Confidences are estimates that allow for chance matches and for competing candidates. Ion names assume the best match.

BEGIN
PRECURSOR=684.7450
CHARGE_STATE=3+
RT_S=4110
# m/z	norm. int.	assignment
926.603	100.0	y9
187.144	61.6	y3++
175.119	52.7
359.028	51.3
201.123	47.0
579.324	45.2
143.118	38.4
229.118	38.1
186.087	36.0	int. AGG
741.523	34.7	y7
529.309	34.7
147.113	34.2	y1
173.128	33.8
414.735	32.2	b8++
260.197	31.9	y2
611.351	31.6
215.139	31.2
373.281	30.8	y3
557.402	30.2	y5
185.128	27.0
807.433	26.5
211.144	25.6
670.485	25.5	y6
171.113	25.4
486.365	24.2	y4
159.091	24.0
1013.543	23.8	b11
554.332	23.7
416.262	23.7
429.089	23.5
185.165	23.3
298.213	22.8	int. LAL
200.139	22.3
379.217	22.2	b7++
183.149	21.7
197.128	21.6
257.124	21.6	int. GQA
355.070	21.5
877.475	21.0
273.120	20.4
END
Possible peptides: {"[+42.0106]-M[+15.9949]KVAVIGAAGGIGQALALLLK": "98%"}
Formula: C93H166N24O25S; Precursor mass error: -2.2 ppm; Bond coverage: 11 of 20; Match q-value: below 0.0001; Protein: Malate dehydrogenase (mdh, B6EL39); Species: Aliivibrio salmonicida; Residues the ladder does not order: M1-G7, A9-G11, G13-Q14

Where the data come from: Sample: Aliivibrio salmonicida LFI1238. The sample: strain: LFI1238; medium: minimal medium with 1% beta-chitin as sole carbon source; time: mid-exponential phase. The digestion used trypsin. These are HCD spectra acquired on Q Exactive.